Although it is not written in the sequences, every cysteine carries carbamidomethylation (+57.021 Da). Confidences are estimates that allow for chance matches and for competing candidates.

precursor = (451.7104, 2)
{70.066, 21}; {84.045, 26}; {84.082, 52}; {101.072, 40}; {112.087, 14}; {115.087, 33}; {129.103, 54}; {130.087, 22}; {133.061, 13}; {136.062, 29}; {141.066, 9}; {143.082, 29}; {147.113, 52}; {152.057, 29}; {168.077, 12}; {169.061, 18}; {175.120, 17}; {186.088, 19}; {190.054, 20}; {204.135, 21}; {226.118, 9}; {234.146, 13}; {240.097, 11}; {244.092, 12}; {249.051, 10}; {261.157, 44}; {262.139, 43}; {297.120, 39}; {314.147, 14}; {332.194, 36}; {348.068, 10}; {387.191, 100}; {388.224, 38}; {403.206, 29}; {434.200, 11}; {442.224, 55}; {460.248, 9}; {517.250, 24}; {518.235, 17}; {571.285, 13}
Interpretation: AADQNGGGGR - strong, 90%
Modified residues: none | Theoretical neutral mass: 901.4002 Da | Precursor mass error: +6.7 ppm | Explained intensity: 21% | Source protein: Derlin-1 (DERL1, Q9BUN8) | Location: 230-239 | Residues the ladder does not order: D3-Q4
Peak annotations: 175.12 (y1), 403.21 (y5), 517.25 (y6), 143.08 (b2), 240.10 (b3-H2O), 115.09 (a2), 84.05 (imm(Q-NH3)), 101.07 (imm(Q)), 112.09 (imm(R-NH3))

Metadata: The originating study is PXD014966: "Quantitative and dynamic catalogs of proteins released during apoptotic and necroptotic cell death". Derived from Homo sapiens. Experimental condition: time: 3 h; method: label-free. The sample was digested using trypsin. Fragmentation type: HCD.